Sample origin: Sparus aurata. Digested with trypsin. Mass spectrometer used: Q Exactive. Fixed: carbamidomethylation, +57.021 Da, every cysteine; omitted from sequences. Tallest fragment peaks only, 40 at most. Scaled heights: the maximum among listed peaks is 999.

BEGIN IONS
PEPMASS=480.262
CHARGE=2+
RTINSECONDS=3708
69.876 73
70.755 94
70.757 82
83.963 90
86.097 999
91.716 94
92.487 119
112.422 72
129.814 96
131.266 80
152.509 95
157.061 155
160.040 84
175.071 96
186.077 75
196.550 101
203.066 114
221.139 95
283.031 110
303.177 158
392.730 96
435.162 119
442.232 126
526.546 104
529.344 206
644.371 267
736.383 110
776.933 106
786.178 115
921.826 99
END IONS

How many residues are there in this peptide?
Residues: 8.

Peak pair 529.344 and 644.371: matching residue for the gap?
With a residue mass of 115.027, aspartate (D) matches the gap of 115.027.

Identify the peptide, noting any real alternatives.
SDIDILQR
Estimated confidence: 99%

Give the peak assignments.
Imm-L/I: 86.097
y5+: 644.371
y4+: 529.344
y2+: 303.177
b2+: 203.066
a2+: 175.071